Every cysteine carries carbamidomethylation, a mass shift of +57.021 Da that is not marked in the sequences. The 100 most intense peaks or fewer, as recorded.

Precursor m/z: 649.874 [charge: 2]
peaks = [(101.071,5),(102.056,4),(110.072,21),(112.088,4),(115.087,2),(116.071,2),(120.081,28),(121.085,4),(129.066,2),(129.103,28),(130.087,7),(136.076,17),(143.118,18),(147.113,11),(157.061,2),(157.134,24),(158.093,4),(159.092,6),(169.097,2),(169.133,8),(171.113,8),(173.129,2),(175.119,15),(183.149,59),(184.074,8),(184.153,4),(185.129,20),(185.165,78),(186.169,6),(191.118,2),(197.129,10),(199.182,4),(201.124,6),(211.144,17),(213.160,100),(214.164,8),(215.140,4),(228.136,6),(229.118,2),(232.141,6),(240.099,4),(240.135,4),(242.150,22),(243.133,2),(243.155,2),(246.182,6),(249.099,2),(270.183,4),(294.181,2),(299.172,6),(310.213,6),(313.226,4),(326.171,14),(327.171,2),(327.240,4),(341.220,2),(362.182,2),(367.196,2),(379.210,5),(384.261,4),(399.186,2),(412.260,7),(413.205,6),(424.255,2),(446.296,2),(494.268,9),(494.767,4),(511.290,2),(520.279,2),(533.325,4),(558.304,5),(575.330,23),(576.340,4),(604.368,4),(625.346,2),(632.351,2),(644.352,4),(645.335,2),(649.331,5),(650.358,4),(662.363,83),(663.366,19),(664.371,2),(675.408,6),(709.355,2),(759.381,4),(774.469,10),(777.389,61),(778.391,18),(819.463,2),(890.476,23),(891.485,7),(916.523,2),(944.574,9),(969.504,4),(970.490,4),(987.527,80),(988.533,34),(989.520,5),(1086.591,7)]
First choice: VLVPIDSPVFGR
Estimated probability: 99%
Mods: none; Elemental formula: C61H99N15O16; Calculated mass: 1297.7394 Da; Intensity explained: 69%; Bonds covered: 9 of 11; Protein match: Phosphatidylserine decarboxylase proenzyme 2 (PSD2, Q1K8E2); Residues: 921-932; Stretches of unproven order: V1-L2, P8-V9
Annotation: 175.119 is y1, 232.141 is y2, 379.210 is y3, 575.330 is y5, 662.363 is y6, 777.389 is y7, 890.476 is y8, 987.527 is y9, 494.268 is y9++, 1086.591 is y10, 213.160 is b2, 158.093 is y1-NH3, 362.182 is y3-NH3, 558.304 is y5-NH3, 644.352 is y6-H2O, 645.335 is y6-NH3, 759.381 is y7-H2O, 185.165 is a2, 169.133 is int. VP-CO, 183.149 is int. PI-CO, 197.129 is int. VP, 201.124 is int. ID-CO, 211.144 is int. PI, 229.118 is int. ID, 310.213 is int. LVP, 326.171 is int. PID, 399.186 is int. DSPV, 413.205 is int. PIDS, 112.088 is imm(R-NH3), 120.081 is imm(F), 121.085 is imm(F) isotope, 184.153 is int. PI-CO isotope, 186.169 is a2 isotope, 214.164 is b2 isotope, 327.171 is int. PID isotope, 494.767 is y9++ isotope, 663.366 is y6 isotope, 664.371 is y6 2nd isotope, 778.391 is y7 isotope, 891.485 is y8 isotope, 988.533 is y9 isotope

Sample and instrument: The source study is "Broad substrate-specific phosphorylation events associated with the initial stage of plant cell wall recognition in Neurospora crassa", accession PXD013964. Sampled organism(s): Neurospora crassa. Recorded for this sample: strain: FGSC 2489; genotype: wild type; medium: Vogel's salts, pre-grown on 2% sucrose; treatment: D-galacturonic acid + L-rhamnose; dose: 1 mM each; time: 2 minute. Digestion of the proteins employed trypsin. Measurements were performed with Q Exactive as the instrument.